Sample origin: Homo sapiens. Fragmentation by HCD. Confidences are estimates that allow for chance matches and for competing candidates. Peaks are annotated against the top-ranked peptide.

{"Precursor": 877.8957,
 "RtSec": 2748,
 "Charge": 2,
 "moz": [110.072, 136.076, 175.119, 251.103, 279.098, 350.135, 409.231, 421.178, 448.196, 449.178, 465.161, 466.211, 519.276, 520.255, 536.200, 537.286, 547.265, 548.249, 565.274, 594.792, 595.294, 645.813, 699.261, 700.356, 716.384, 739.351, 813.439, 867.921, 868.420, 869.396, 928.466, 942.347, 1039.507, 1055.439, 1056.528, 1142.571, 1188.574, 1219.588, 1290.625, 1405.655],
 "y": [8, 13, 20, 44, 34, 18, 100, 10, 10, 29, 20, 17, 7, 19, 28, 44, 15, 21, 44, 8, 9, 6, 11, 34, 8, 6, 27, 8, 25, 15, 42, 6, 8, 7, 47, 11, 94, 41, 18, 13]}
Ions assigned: 175.119 = y1 +R, 409.231 = y3 +PH, 537.286 = y4 +Q, 700.356 = y5 +Y, 813.439 = y6 +L, 928.466 = y7 +D, 1056.528 = y8 +Q, 1219.588 = y9 +Y, 1290.625 = y10 +A, 645.813 = y10^2+, 1405.655 = y11 +D, 279.098 = b2 +DY, 350.135 = b3 +A, 465.161 = b4 +D, 536.200 = b5 +A, 699.261 = b6 +Y, 942.347 = b8 +QD, 1055.439 = b9 +L, 519.276 = y4-H2O, 1039.507 = y8-NH3, 251.103 = a2, 110.072 = imm(H), 136.076 = imm(Y)
Putative peptide: DYADAYQDLYQPHR
Reliability: 0.99
Other possibilities: none close
PTMs: none | Molecular formula: C78H107N21O26 | Precursor mass error: +4.1 ppm | Protein match: Voltage-dependent L-type calcium channel subunit beta-3 (CACNB3, P54284) | Species: Homo sapiens | Neutral mass: 1753.777 Da | Order not fixed by the main ion series: D1-Y2, P12-H13